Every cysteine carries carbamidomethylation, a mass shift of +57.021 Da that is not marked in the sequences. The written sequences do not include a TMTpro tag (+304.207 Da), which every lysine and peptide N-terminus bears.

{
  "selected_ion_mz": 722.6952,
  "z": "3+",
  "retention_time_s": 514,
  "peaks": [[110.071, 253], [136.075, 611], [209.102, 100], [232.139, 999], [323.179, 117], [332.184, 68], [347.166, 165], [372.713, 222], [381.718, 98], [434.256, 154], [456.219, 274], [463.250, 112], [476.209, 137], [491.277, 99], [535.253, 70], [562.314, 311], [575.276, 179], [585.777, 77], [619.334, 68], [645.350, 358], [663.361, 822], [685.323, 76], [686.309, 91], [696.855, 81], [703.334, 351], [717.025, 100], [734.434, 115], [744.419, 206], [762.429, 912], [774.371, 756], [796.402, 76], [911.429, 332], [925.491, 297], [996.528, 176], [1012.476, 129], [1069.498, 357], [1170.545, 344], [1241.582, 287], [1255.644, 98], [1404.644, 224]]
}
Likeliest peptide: EGATVYATGTHAQVEDGR - confident
Molecular formula: C85[13C]7H145N25[15N]2O33
Explained intensity: 93%
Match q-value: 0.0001
Measured neutral mass: 2165.064 Da
What each peak is:
- 232.139: y2
- 762.429: b5
- 663.361: b4
- 774.371: y7
- 136.075: imm Y
- 645.350: b4-18
- 1069.498: y10
- 703.334: y6
- 1170.545: y11
- 911.429: y8
- 562.314: b3
- 925.491: b6
- 1241.582: y12
- 456.219: y8^2
- 110.071: imm H
- 1404.644: y13
- 744.419: b5-18
- 575.276: y5
- 996.528: b7
- 347.166: y3
- 434.256: b1
- 476.209: y4
- 1012.476: y9
- 734.434: a5
- 209.102: internal HA
- 717.025: precursor-17^3
- 491.277: b2
- 1255.644: b10
- 686.309: y6-17
- 696.855: b11^2
- 585.777: y11^2
- 796.402: b13^2
- 685.323: y6-18
- 535.253: y10^2

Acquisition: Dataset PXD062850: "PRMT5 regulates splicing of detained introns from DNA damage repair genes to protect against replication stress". Species sampled: Homo sapiens. Recorded for this sample: material: Merkel cell carcinoma cells. The digest was prepared with trypsin. The spectra come from Orbitrap Eclipse, and fragmentation was by HCD.